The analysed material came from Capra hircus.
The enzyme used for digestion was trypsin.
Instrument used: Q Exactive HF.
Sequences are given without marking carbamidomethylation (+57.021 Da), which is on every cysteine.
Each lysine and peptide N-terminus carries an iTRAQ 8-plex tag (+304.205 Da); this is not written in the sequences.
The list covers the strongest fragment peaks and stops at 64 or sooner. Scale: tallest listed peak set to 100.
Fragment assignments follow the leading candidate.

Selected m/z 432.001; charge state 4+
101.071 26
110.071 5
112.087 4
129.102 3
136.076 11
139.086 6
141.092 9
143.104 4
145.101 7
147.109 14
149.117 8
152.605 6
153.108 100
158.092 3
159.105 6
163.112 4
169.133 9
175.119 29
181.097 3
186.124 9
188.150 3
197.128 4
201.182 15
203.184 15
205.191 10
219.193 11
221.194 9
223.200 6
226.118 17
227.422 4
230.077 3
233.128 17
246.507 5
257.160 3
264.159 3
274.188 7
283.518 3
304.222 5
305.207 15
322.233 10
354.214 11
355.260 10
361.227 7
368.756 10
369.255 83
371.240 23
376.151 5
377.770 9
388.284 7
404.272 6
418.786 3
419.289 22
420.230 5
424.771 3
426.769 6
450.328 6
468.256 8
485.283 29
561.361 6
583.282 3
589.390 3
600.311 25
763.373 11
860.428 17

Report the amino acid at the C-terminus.
Arginine (R).

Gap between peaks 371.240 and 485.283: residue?
With a residue mass of 114.043, asparagine (N) matches the gap of 114.043.

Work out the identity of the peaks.
175.119 y1 | 274.188 y2 | 371.240 y3 | 186.124 y3 2+ | 485.283 y4 | 600.311 y5 | 763.373 y6 | 860.428 y7 | 158.092 y1-NH3 | 257.160 y2-NH3 | 354.214 y3-NH3 | 468.256 y4-NH3 | 583.282 y5-NH3 | 376.151 int. PYD | 101.071 imm. Q | 112.087 imm. R-NH3 | 136.076 imm. Y

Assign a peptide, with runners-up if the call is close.
1. KQPYDNPVR, 99%

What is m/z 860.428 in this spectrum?
m/z 860.428 = y7; the last 7 residues (PYDNPVR), charge 1+.

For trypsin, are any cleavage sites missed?
The peptide has 1, after K1.